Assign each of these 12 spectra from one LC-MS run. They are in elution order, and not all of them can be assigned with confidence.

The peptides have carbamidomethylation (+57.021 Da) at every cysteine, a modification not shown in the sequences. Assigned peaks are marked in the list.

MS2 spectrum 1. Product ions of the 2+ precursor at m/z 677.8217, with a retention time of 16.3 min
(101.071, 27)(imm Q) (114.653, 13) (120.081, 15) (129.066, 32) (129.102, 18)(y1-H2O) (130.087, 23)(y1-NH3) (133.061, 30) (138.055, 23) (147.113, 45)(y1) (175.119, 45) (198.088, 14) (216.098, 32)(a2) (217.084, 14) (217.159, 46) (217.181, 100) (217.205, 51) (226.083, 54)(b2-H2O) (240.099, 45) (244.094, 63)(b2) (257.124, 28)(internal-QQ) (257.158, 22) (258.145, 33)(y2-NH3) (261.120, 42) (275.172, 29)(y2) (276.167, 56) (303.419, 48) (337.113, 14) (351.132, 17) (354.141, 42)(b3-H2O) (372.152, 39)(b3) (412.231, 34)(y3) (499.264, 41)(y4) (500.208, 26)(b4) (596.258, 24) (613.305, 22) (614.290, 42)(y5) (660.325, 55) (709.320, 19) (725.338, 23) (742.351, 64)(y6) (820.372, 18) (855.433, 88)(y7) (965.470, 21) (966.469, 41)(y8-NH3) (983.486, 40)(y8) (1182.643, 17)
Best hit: [Formyl]-SQQQLQDSHQK (high)
Monoisotopic mass: 1353.6273 Da
Mass error: +1.1 ppm
Neutral mass: 1353.629 Da

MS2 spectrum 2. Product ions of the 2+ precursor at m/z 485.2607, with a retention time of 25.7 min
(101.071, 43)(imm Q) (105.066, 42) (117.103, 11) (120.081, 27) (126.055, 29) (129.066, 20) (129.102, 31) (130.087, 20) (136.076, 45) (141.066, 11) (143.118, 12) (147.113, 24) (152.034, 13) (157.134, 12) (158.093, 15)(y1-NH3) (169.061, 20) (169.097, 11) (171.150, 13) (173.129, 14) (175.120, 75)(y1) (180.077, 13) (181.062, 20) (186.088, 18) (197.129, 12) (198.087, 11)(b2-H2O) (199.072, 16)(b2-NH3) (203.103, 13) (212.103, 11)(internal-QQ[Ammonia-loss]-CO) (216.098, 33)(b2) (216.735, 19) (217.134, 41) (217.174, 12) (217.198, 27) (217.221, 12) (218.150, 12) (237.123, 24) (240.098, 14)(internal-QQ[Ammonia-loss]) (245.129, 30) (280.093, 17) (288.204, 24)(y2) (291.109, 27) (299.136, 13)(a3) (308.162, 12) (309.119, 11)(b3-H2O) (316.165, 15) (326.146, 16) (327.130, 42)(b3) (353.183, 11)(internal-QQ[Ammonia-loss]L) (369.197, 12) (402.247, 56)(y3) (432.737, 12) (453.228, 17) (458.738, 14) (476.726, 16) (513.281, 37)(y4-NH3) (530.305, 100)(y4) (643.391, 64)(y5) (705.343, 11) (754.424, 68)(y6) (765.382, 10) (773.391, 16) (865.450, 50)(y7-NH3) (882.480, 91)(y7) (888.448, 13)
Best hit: SQQ[Ammonia-loss]LQNLR (moderate)
Neutral mass: 968.507 Da

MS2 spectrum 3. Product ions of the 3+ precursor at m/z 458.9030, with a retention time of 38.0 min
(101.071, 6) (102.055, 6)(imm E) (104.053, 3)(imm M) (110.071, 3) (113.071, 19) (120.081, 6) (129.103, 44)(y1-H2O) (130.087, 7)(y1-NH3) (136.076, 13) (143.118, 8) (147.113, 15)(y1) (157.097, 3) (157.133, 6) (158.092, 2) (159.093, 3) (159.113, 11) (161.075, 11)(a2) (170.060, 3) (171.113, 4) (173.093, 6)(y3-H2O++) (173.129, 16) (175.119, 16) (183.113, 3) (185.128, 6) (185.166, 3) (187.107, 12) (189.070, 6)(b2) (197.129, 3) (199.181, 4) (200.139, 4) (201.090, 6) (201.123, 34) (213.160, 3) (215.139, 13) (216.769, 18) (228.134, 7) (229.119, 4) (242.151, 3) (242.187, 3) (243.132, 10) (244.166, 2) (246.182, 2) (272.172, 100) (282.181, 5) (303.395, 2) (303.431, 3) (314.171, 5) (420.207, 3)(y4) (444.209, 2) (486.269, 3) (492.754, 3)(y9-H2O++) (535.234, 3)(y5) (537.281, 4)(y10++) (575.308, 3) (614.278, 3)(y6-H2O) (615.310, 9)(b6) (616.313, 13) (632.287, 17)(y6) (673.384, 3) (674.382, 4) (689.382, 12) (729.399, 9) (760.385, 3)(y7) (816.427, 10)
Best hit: GMLAEIKPN[Deamidated]GTDK (very high)
Monoisotopic mass: 1373.6861 Da
Mass error: +0.8 ppm
Neutral mass: 1373.687 Da

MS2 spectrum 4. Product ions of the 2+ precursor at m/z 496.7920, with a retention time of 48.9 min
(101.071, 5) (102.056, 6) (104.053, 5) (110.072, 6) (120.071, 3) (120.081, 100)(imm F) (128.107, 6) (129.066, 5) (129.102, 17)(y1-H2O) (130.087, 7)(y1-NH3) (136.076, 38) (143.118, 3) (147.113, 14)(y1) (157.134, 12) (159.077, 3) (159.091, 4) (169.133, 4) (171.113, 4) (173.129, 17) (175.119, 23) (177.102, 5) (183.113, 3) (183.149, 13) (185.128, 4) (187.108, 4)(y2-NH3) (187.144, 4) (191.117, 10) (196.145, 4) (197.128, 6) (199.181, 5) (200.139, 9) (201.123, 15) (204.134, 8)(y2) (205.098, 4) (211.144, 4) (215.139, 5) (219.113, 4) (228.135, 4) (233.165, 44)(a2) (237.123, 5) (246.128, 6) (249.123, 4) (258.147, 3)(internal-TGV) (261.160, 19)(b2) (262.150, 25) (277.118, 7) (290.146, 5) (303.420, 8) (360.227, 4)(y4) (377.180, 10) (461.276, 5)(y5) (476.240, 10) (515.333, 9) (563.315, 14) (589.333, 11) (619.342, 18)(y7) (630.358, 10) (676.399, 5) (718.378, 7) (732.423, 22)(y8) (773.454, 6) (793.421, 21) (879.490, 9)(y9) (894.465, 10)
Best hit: IFLGTTGVGK (very high)
Monoisotopic mass: 991.5702 Da
Mass error: -0.8 ppm
Neutral mass: 991.569 Da

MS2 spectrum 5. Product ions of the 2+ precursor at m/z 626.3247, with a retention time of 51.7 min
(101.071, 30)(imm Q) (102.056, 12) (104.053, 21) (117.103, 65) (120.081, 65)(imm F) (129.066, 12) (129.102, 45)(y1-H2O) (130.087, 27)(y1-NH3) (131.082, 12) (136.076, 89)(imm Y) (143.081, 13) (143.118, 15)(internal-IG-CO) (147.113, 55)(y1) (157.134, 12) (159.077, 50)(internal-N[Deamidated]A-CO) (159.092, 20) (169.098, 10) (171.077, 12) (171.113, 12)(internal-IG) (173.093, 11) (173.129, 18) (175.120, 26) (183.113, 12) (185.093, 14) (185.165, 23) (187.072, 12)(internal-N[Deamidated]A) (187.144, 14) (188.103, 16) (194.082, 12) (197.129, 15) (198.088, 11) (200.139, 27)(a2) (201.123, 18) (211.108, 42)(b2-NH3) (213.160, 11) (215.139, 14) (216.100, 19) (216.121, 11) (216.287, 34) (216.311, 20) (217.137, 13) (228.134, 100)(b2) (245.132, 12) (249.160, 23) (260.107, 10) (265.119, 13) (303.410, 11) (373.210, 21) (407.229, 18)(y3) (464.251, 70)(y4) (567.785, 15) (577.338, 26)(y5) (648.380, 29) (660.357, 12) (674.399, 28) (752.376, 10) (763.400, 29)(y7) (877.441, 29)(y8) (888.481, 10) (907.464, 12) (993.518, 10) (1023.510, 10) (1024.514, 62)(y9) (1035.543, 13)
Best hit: VQFNN[Deamidated]AIGPYK (high)
Monoisotopic mass: 1250.6295 Da
Mass error: +4.2 ppm
Neutral mass: 1250.635 Da

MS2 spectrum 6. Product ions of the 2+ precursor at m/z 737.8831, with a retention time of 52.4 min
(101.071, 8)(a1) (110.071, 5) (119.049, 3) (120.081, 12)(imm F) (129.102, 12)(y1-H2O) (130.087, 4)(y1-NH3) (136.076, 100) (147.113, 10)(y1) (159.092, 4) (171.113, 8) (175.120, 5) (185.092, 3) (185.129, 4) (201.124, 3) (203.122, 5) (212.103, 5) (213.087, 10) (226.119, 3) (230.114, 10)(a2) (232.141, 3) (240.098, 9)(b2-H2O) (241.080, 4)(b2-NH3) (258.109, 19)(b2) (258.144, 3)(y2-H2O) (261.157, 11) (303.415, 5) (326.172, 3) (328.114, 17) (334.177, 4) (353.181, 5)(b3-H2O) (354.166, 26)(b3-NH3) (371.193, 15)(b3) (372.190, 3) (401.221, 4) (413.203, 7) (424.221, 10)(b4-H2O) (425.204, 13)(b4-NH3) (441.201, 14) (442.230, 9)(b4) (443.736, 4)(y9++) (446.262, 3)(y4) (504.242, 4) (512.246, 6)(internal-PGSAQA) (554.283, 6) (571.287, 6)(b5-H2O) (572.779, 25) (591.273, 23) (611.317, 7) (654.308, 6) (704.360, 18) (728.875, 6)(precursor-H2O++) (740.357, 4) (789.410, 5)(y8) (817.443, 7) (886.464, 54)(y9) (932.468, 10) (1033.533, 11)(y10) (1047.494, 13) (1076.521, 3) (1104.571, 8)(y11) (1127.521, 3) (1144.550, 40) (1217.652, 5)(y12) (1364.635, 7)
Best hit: QELAFPGSAQAVEK (very high)
Monoisotopic mass: 1473.7464 Da
Mass error: +3.6 ppm
Neutral mass: 1473.752 Da

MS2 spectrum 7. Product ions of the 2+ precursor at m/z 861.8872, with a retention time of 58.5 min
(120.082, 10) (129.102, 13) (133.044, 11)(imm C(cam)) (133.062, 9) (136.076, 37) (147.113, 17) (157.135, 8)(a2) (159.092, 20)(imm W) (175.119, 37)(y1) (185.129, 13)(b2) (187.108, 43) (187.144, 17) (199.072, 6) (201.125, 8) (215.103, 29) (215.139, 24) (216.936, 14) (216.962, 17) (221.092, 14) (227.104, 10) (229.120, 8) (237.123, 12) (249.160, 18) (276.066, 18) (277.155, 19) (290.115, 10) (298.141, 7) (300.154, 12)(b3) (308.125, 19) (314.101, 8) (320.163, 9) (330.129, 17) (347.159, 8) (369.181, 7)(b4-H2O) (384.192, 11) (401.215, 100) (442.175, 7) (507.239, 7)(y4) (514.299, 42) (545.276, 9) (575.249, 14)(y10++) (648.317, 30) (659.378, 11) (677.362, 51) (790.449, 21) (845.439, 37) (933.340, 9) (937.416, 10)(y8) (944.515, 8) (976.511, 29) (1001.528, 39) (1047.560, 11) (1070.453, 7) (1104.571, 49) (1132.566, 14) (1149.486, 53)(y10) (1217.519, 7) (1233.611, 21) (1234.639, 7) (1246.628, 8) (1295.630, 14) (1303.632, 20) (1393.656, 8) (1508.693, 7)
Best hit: IADSWPDSLDDTCAR via the M+1 peak (moderate)
Neutral mass: 1721.760 Da (M+1 peak)

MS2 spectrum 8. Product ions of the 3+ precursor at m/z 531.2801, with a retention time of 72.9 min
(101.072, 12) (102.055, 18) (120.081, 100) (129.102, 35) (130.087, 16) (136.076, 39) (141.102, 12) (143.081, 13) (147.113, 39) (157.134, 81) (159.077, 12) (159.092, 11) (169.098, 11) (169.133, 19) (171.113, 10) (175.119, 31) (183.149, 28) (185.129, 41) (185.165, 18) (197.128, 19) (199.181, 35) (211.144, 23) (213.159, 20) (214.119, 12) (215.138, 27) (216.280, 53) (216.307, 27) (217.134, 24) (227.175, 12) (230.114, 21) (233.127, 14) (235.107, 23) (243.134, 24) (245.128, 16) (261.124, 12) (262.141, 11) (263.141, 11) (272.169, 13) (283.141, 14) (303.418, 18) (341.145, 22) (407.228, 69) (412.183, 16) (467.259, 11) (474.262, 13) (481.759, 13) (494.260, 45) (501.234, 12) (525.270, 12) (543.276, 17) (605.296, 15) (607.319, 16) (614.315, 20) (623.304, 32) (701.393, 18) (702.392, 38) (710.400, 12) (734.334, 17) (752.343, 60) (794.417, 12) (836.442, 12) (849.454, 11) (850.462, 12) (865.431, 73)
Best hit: no confident match
Neutral mass: 1590.818 Da

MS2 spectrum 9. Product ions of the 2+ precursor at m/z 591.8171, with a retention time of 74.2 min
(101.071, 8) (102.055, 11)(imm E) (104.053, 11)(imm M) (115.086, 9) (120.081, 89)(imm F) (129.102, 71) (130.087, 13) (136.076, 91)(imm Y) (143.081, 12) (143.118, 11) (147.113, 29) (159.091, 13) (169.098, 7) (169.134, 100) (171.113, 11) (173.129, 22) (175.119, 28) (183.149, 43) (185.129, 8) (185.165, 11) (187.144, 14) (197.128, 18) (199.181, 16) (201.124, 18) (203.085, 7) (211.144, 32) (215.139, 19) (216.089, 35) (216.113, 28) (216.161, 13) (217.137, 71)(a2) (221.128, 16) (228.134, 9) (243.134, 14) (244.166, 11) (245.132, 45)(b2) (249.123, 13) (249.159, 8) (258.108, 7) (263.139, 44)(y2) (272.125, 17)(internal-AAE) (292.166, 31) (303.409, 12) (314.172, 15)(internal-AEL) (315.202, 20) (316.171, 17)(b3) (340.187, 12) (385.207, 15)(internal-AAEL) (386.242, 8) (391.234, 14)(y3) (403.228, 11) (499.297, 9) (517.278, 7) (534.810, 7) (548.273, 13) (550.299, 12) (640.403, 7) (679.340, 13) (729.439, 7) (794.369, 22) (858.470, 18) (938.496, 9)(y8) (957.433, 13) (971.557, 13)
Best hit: LMAAELYKPF (very low)
Neutral mass: 1181.620 Da

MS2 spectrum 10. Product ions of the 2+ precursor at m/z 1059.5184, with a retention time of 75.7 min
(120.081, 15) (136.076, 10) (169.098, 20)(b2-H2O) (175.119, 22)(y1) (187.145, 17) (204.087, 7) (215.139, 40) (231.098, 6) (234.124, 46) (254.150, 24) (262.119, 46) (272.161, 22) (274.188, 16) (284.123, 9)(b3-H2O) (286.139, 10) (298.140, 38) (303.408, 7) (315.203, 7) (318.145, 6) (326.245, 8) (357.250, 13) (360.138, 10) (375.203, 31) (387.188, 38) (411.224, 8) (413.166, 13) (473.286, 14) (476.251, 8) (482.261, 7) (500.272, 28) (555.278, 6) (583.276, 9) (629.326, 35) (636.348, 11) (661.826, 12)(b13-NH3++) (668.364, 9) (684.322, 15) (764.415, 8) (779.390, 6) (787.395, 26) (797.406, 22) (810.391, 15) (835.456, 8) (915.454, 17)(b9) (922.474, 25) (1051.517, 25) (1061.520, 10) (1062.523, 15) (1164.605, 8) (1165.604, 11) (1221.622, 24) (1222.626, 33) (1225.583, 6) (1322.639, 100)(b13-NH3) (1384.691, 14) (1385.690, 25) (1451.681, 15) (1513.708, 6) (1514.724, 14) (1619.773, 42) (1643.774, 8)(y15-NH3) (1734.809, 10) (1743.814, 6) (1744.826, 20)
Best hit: VSDRVVGSDPNVNSM[Oxidation]EIQR (very low)
Neutral mass: 2117.022 Da

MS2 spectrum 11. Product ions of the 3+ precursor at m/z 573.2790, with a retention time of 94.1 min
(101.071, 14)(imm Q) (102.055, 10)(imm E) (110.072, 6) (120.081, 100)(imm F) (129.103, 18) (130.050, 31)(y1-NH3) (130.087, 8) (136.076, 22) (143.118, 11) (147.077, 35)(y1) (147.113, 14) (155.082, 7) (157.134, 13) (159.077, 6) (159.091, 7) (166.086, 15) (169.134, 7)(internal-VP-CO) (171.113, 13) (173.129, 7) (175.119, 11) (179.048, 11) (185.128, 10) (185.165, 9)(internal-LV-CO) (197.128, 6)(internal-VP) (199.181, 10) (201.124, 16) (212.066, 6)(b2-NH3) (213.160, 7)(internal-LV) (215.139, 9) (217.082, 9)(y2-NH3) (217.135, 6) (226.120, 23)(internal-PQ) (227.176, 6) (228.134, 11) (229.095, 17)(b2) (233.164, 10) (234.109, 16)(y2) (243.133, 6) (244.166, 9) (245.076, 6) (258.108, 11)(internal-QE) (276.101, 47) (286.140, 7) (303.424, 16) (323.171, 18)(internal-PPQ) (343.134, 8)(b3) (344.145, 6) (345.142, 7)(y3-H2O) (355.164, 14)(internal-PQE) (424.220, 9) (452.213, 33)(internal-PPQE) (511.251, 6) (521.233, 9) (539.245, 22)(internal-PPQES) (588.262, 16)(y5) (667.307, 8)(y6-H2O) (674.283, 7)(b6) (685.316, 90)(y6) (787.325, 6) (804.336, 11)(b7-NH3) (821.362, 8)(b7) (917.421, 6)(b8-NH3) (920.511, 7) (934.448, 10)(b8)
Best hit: NNNPFSFLVPPQESQ (very high)
Monoisotopic mass: 1716.8107 Da
Mass error: +2.6 ppm
Neutral mass: 1716.815 Da

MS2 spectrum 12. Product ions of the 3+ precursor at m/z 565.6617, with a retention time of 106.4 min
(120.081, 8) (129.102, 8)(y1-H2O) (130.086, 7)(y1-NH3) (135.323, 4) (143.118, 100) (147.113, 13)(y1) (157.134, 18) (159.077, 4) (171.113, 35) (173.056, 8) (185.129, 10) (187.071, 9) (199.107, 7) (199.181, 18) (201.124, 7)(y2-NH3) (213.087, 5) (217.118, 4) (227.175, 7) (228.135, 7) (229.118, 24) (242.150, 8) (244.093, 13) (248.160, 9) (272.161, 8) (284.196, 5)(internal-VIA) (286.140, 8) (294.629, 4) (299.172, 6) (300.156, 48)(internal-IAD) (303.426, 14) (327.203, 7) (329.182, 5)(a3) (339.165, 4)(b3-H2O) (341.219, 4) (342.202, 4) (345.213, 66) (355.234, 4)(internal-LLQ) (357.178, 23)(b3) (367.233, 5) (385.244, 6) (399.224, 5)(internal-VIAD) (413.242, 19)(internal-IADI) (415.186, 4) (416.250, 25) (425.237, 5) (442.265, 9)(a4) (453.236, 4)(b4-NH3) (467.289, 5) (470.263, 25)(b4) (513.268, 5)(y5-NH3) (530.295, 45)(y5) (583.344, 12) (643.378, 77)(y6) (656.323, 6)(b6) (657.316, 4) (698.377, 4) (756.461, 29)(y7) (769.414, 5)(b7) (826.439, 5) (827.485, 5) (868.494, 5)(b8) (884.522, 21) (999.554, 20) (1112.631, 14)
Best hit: NE[Methyl]VIADIVALLQSPAK (low)
Neutral mass: 1693.963 Da

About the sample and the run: Proteins were proteolysed with trypsin. Frag. method: HCD.